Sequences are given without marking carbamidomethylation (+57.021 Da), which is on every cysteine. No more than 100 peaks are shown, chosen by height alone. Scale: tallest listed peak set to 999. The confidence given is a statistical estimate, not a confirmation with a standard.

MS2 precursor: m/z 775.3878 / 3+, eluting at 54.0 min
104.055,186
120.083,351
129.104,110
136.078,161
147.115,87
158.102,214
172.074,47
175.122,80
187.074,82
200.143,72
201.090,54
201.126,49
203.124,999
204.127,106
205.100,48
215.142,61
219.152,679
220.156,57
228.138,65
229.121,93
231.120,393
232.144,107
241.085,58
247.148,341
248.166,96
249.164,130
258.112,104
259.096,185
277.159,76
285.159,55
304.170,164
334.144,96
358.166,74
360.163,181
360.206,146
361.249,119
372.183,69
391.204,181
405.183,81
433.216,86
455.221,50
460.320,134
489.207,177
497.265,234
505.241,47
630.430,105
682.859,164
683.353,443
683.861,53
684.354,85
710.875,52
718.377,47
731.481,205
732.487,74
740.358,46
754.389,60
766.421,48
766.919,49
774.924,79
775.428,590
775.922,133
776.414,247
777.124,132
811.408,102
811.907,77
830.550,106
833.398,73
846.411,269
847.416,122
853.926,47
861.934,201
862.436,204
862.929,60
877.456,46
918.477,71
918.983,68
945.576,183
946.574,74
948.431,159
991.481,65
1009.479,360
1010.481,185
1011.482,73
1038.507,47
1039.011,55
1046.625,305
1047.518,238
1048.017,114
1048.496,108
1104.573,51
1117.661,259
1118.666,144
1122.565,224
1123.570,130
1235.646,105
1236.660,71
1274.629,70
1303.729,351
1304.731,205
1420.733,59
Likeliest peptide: MVEEITNSGQLLYYWHQGR (99%)
Calculated mass: 2323.1056 Da
Backbone bonds with an ion: 16 of 18
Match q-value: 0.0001
Residues the ladder does not order: M1-V2, G9-Q10
Identified fragments:
104.055  Imm-M
136.078  Imm-Y
175.122  y1
203.124  a2
204.127  a2 M+1
231.120  b2
232.144  y2
358.166  int. VEE
360.163  b3
360.206  y3
372.183  int. EEI
489.207  b4
497.265  y4
505.241  y7^2
683.353  y5
684.354  y5 M+1
710.875  y11^2
754.389  y12^2
811.408  y13^2
811.907  y13^2 M+1
846.411  y6
847.416  y6 M+1
861.934  y14^2
862.436  y14^2 M+1
918.477  y15^2
918.983  y15^2 M+1
1009.479  y7
1010.481  y7 M+1
1011.482  y7 M+2
1038.507  y17-H2O^2
1039.011  y17-H2O^2 M+1
1047.518  y17^2
1048.017  y17^2 M+1
1122.565  y8
1123.570  y8 M+1
1235.646  y9
1236.660  y9 M+1
1420.733  y11
Probable co-eluting peptide: VFGEATDVTGIVLTK (2+), giving y1 147.115, b2 247.148, b3 304.170, y3 361.249, b4 433.216, y4 460.320, y6 630.430, y7 731.481, y8 830.550, y9 945.576, y10 1046.625, y11 1117.661, y13 1303.729

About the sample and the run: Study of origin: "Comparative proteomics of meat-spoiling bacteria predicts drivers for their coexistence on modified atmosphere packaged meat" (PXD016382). Sample conditions: material: bacterial cells; medium: meat simulation medium; time: exponential growth phase. For digestion, trypsin was used. The peptide ions were fragmented by HCD; the mass spectrometer was Q Exactive HF-X.